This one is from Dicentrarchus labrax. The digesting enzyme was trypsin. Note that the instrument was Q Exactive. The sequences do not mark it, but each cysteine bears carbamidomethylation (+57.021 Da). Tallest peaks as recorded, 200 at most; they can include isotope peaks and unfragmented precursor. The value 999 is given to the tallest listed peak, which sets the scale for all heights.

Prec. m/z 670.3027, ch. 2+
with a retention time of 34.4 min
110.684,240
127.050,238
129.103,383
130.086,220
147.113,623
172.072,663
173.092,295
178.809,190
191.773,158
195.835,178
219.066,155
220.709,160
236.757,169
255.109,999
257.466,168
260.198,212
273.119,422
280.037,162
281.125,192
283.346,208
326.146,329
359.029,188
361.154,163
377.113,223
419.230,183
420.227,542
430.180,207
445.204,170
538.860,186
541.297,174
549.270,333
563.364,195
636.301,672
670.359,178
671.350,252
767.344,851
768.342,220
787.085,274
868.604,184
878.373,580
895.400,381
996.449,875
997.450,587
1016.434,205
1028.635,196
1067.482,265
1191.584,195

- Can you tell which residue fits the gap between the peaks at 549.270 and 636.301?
  The difference is 87.031, which corresponds to serine (S), residue mass 87.032.

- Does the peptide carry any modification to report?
  No reportable modification.

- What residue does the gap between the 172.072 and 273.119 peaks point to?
  For a gap of 101.047, the match is threonine (T), with residue mass 101.048.

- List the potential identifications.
  GNTATQMSECLK (0.99)

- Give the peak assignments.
  b3-H2O at 255.109 | y8 at 996.449 | y6 at 767.344 | y5 at 636.301 | b2 at 172.072 | y1 at 147.113 | y8 isotope at 997.450 | y7-NH3 at 878.373 | y3 at 420.227 | b3 at 273.119 | y1-H2O at 129.103 | y7 at 895.400 | y4 at 549.270 | b4-H2O at 326.146 | TA internal at 173.092 | y9 at 1067.482 | SEC internal at 377.113 | y6 isotope at 768.342 | y1-NH3 at 130.086 | y2 at 260.198 | b5 at 445.204 | TQM internal at 361.154

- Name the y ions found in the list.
  y1, y2, y3, y4, y5, y6, y7, y8 and y9.

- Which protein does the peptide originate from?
  Leukocyte elastase inhibitor (ILEU, E6ZI89), residues 51 to 62 (not unique: other genes encoding it, 1).

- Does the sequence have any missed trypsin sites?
  It has none.

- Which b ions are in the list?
  b2, b3 and b5.